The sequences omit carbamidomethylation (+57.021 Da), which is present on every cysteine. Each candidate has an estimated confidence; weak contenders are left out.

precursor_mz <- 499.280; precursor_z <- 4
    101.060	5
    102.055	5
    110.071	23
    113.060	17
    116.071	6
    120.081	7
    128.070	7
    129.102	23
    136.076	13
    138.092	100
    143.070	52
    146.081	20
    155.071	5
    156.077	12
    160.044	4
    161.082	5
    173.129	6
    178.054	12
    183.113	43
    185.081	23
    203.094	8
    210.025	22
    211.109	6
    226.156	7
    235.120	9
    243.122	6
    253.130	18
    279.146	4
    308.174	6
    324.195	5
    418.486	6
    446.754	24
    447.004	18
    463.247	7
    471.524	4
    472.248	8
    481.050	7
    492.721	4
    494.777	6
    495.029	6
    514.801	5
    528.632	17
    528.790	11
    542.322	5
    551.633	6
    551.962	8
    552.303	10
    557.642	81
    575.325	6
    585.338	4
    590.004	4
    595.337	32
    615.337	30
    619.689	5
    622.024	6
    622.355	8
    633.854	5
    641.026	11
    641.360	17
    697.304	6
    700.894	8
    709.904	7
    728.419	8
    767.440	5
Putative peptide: (pyro)-QVLSTRNENKLLPKHPH
ID confidence: 99%
Chemical formula: C88H144N28O25; Backbone bonds with an ion: 9 of 16; Species: Homo sapiens
Annotation: 156.08 [y1] | 253.13 [y2] | 615.34 [y5] | 308.17 [y5++] | 728.42 [y6] | 542.32 [y9++] | 528.63 [y13+++] | 557.64 [y14+++] | 418.49 [y14++++] | 595.34 [y15+++] | 446.75 [y15++++] | 471.52 [y16++++] | 211.11 [b2] | 324.20 [b3] | 633.85 [b11++] | 235.12 [y2-H2O] | 183.11 [a2] | 494.78 [parent-H2O++++] | 495.03 [parent-NH3++++] | 102.06 [immonium E] | 110.07 [immonium H] | 447.00 [y15++++ isotope]

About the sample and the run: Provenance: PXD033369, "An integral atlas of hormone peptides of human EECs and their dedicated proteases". This one is from Homo sapiens. Experimental condition: genotype: wild type. Data were acquired on peptides that had not been treated with a protease. The instrument was Orbitrap Exploris 480.